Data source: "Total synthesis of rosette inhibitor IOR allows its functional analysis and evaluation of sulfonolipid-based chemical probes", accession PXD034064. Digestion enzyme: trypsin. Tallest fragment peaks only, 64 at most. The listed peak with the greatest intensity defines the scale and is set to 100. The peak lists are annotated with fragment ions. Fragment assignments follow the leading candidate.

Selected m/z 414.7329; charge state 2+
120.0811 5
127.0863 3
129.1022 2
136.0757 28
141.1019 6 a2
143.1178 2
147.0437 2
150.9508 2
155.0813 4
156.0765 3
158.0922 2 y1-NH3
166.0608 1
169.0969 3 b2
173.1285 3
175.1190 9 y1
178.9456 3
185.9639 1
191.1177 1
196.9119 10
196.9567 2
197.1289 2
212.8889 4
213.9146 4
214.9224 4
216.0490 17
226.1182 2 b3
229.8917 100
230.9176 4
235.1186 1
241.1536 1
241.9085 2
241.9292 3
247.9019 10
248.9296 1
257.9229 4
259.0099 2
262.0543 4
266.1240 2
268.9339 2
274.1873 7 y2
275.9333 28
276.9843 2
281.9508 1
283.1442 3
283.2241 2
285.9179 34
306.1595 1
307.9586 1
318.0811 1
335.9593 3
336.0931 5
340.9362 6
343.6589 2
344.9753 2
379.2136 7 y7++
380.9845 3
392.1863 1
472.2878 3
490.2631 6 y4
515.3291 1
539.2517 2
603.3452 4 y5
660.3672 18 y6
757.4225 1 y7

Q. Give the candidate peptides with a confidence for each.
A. APGLSEVR, 0.99

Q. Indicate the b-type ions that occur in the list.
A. b2 and b3.

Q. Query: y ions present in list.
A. y1, y2, y4, y5, y6 and y7.

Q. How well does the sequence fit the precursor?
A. Against the calculated m/z of 414.7323, the error is +1.4 ppm.